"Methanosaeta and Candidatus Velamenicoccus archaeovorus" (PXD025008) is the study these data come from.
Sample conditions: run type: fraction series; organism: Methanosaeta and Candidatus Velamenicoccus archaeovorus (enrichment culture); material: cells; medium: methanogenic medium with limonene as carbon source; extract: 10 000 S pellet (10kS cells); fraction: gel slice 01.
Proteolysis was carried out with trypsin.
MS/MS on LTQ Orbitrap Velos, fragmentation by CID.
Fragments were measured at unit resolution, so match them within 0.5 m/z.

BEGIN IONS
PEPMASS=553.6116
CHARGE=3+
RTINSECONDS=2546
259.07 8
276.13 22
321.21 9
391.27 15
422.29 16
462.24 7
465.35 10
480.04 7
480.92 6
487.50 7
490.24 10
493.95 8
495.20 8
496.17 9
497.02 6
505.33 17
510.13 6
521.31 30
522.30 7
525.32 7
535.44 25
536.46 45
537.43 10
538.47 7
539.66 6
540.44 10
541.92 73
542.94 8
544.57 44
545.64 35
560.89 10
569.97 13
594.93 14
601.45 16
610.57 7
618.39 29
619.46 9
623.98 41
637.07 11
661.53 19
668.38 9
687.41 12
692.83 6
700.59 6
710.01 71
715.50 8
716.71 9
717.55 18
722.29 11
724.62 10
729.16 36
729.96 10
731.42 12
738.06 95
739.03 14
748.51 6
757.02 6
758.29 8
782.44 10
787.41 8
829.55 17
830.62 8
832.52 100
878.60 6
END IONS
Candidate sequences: {"AITTANTGM[Oxidation]NFVFQK": "very high"}
Specificity: one end was not made by the enzyme
Fragment assignments:
422.29  y3
465.35  y7++
493.95  y8++
496.17  b10++
521.31  y4
522.30  y4 13C
544.57  y9++
560.89  b11-H2O++
569.97  b11++
601.45  y10++
637.07  y11++
668.38  y5
687.41  y12++
692.83  b13++
738.06  y13++
757.02  b14++
782.44  y6